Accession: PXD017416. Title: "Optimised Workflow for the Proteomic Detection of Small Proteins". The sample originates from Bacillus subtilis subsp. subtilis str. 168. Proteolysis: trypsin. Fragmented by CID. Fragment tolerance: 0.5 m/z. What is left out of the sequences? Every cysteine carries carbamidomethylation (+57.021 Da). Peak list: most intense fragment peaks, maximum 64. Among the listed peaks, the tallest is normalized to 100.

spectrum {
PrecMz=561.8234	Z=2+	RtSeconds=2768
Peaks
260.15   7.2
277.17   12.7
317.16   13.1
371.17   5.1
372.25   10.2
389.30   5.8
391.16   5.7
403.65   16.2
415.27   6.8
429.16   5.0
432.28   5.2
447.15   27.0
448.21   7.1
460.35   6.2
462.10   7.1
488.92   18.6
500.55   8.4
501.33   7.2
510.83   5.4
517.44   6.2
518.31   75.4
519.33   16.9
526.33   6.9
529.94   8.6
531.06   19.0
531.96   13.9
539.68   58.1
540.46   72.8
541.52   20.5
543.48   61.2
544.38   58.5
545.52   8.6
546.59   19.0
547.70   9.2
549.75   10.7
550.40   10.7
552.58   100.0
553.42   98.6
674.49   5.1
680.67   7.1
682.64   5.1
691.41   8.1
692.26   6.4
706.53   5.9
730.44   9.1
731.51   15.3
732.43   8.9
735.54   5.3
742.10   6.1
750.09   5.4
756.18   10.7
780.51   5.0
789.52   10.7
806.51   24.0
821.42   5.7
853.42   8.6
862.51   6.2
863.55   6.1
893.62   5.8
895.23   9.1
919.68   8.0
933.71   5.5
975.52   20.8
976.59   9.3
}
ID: unidentified
Precursor neutral mass: 1121.632 Da